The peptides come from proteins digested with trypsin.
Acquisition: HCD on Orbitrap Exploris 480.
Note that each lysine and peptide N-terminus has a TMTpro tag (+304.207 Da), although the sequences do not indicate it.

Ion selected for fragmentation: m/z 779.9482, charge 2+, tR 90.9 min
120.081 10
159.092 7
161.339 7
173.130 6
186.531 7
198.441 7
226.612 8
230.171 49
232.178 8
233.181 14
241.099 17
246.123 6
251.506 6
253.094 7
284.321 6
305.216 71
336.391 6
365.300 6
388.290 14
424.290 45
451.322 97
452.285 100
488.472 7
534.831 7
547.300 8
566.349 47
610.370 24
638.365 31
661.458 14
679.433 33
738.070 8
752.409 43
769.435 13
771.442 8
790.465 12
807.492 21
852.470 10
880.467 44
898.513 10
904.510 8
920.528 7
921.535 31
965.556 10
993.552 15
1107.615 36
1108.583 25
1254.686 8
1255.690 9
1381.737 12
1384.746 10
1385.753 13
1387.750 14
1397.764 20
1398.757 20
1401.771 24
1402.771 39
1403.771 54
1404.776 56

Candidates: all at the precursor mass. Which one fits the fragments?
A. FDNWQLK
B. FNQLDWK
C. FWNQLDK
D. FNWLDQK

Best fit: C
Count the b and y ions that match: 4 for A, 5 for B, 12 for C and 7 for D.

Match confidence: secure
Explained peaks: 452.285 (b1); 451.322 (y1); 305.216 (cleaved tag); 566.349 (y2); 424.290 (a1); 880.467 (b4); 752.409 (b3); 1107.615 (y6); 679.433 (y3); 638.365 (b2); 921.535 (y5); 1108.583 (b6); 610.370 (a2); 807.492 (y4); 993.552 (b5); 790.465 (y4-17); 120.081 (imm. F); 852.470 (a4); 965.556 (a5); 904.510 (y5-17); 771.442 (parent-17^2); 159.092 (imm. W)